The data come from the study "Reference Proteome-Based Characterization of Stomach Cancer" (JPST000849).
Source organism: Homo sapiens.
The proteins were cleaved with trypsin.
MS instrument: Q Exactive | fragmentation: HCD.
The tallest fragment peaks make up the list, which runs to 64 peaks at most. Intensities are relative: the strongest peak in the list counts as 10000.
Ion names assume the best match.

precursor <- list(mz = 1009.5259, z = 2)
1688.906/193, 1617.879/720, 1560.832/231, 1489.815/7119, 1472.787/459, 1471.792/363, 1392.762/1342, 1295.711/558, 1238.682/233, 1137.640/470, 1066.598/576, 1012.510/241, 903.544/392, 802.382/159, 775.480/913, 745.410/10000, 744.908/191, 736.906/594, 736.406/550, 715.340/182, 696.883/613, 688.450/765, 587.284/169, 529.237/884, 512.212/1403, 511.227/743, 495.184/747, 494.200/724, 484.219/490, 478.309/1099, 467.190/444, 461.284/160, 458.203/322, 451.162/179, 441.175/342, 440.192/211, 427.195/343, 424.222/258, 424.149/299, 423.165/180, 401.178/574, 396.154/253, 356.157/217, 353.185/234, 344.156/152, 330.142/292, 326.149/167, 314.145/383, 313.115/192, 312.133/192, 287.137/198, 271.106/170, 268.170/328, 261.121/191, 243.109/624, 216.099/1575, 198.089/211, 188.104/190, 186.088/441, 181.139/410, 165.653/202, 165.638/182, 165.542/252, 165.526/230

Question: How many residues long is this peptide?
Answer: Its length is 20 residues.

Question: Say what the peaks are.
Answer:
mz,ion
181.14,y1 +R[+6.0201]
268.17,y2 +S
478.31,y4 +PL
688.45,y6 +PL
775.48,y7 +S
903.54,y8 +Q
1066.60,y9 +Y
1137.64,y10 +A
1238.68,y11 +T
1295.71,y12 +G
1392.76,y13 +P
696.88,y13++
1489.82,y14 +P
745.41,y14++
1617.88,y16 +GA
1688.91,y17 +A
216.10,b2 +NT
330.14,b3 +N
401.18,b4 +A
458.20,b5 +G
529.24,b6 +A
461.28,y4-NH3
1471.79,y14-H2O
1472.79,y14-NH3
736.41,y14-H2O++
736.91,y14-NH3++
198.09,b2-H2O
312.13,b3-H2O
313.12,b3-NH3
440.19,b5-H2O
441.18,b5-NH3
511.23,b6-H2O
512.21,b6-NH3
188.10,a2
186.09,internal-NA
243.11,internal-NAG
287.14,internal-TNA
314.15,internal-NAGA
344.16,internal-TNAG
353.19,internal-PPGT
424.22,internal-PPGTA
587.28,internal-PPGTAY

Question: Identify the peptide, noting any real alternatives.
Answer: NTNAGAPPGTAYQSPLPLSR[+6.0201]
Certainty: 99%